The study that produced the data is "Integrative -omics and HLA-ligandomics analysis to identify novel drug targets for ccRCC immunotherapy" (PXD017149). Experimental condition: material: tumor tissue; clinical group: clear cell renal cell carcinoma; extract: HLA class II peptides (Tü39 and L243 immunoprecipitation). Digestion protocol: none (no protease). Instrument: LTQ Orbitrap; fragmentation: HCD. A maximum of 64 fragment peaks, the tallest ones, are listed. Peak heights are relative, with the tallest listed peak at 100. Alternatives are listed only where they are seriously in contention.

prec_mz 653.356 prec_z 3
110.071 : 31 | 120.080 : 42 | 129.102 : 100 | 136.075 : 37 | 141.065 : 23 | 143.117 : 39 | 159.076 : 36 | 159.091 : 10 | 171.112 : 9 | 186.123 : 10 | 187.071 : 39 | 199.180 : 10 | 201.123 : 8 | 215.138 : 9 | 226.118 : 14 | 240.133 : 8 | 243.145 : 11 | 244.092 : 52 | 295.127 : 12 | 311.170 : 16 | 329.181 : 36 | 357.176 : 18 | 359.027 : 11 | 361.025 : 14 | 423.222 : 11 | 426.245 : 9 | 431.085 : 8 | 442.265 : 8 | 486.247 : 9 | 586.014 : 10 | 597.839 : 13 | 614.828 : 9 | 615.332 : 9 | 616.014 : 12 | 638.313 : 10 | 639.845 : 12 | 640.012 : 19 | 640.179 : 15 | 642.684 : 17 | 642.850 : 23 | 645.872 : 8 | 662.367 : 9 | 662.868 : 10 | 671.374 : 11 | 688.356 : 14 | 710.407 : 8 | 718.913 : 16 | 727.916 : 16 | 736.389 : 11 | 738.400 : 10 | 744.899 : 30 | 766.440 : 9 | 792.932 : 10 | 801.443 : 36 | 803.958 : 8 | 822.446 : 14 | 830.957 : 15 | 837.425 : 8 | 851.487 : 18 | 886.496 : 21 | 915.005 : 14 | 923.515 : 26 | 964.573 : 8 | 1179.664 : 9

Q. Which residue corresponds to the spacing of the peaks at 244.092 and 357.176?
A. The two peaks differ by 113.084; this matches leucine or isoleucine (L/I), residue mass 113.084.

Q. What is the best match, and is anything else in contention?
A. GEGIILFRPSHLTNKFE
Confidence: very high
Competing matches: none

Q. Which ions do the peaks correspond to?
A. 110.07 [imm. H] | 120.08 [imm. F] | 159.08 [a2] | 187.07 [b2] | 244.09 [b3] | 295.13 [y2] | 329.18 [a4] | 357.18 [b4] | 423.22 [y3] | 614.83 [y10++] | 615.33 [y10++ isotope] | 638.31 [y5] | 688.36 [y11++] | 736.39 [y12-NH3++] | 744.90 [y12++] | 792.93 [y13-NH3++] | 801.44 [y13++] | 886.50 [y15++]

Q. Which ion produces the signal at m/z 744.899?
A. The peak at m/z 744.899 is y12++: the last 12 residues (LFRPSHLTNKFE), charge 2+.

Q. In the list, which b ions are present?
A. b2, b3 and b4.

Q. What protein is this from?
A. Protein disulfide-isomerase A3 (PDIA3, P30101), residues 200 to 216.

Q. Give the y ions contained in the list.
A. y2, y3, y5, y10, y11, y12, y13 and y15.